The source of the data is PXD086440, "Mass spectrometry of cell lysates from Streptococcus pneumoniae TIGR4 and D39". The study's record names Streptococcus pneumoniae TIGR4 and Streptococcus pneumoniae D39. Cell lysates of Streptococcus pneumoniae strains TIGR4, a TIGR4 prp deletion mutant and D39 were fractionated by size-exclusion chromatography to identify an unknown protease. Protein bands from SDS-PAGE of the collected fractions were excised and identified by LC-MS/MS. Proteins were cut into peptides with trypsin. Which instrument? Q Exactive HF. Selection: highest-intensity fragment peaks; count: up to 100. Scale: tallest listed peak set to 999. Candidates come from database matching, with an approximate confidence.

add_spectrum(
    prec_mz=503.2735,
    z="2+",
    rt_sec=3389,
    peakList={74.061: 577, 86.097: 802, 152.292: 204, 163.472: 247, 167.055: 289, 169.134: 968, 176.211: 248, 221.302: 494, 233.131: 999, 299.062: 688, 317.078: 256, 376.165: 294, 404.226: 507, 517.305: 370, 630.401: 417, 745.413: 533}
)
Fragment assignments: 404.226 = y3+, 517.305 = y4+, 630.401 = y5+, 745.413 = y6+, 233.131 = a2+, 74.061 = imm T, 86.097 = imm L/I
ID: M[+15.9949]LDLIQTR
P(correct): 0.99
Elemental formula: C42H76N12O14S | Monoisotopic mass: 1004.5325 Da | Precursor error: -0.0 ppm | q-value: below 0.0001 | Protein: N-acetyldiaminopimelate deacetylase (SPD_1922, Q04I78) | Protein's organism: Streptococcus pneumoniae | Neutral mass: 1004.532 Da